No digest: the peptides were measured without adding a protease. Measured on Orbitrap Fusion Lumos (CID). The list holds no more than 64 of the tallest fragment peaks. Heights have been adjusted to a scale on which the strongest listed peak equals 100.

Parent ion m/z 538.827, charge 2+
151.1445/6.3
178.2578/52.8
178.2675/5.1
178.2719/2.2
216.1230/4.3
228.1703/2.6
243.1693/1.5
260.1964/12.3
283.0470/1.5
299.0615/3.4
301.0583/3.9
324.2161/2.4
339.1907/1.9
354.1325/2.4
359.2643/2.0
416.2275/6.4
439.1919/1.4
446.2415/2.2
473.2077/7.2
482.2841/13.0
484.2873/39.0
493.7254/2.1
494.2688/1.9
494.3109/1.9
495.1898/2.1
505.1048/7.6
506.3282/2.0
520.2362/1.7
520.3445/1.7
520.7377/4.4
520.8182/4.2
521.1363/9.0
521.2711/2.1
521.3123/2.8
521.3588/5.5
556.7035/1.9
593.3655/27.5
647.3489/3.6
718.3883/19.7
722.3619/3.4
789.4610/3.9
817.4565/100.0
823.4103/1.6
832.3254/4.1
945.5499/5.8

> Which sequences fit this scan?
RVIDYAVKI
Assignment confidence: 99%
Other candidates: nothing close

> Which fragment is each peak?
228.1703 int. VK; 243.1693 y2-NH3; 260.1964 y2; 359.2643 y3; 484.2873 b4; 593.3655 y5; 647.3489 b5; 718.3883 b6; 789.4610 a7; 817.4565 b7; 945.5499 b8

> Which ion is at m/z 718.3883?
At m/z 718.3883: b6, corresponding to the first 6 residues (RVIDYA), charge 1+.

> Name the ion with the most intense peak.
Peak at m/z 817.4565, assigned b7: the first 7 residues (RVIDYAV), charge 1+.